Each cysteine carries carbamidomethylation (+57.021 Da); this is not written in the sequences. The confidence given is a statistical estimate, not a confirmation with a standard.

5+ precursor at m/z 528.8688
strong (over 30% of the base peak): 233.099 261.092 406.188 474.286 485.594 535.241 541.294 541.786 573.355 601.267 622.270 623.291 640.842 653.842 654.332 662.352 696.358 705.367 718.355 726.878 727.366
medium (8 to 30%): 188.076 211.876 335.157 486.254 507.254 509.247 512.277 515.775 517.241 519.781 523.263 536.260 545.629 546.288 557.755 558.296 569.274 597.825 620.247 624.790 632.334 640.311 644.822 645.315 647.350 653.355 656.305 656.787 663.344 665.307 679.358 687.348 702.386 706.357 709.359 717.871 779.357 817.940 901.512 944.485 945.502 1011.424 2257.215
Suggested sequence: KENSGAAEKPVTIHATPEGTSEACR 60%
Neutral mass: 2639.308 Da
Fragment assignments:
* 335.157 = y2
* 406.188 = y3
* 535.241 = y4
* 545.629 = b16³⁺
* 569.274 = b6-H2O
* 622.270 = y5
* 640.311 = b7-H2O
* 817.940 = b16²⁺

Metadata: Taxon: Homo sapiens. Experimental condition: strain: HK-2; material: cells. For digestion, trypsin was used. The fragmentation method was HCD, and the measurements were made on Q Exactive.